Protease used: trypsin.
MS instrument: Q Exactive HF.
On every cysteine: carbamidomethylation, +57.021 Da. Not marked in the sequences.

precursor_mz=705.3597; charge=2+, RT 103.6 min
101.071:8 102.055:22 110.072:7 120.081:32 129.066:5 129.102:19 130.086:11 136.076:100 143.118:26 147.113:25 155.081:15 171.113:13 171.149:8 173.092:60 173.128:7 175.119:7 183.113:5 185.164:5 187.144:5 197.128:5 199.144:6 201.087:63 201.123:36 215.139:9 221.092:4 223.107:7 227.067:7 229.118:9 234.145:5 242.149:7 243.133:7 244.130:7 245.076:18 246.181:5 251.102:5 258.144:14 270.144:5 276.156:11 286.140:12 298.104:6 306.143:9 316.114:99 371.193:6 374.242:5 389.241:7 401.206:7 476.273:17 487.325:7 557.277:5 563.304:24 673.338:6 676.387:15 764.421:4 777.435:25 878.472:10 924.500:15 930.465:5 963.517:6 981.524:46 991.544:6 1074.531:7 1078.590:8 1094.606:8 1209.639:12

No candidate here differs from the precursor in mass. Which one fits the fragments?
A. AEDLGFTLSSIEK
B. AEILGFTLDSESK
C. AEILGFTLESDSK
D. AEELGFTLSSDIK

Option A: AEDLGFTLSSIEK. How many b and y ions does each candidate match? 13 for A, 4 for B, 4 for C and 3 for D.

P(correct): 99%
Ions assigned:
  102.055 imm(E)
  120.081 imm(F)
  129.102 y1-18
  130.086 y1-17
  143.118 int LG-28
  147.113 y1
  171.113 int LG
  173.092 a2
  173.128 int LS-28
  183.113 int LS-18
  187.144 int TL-28
  197.128 int TL-18
  201.087 b2
  201.123 int LS
  215.139 int TL
  227.067 int ED-18
  229.118 int DL
  243.133 int IE
  245.076 int ED
  258.144 y2-18
  276.156 y2
  286.140 int DLG
  298.104 b3-18
  306.143 int GFT
  316.114 b3
  389.241 y3
  476.273 y4
  563.304 y5
  676.387 y6
  777.435 y7
  924.500 y8
  963.517 y9-18
  981.524 y9
  1094.606 y10
  1209.639 y11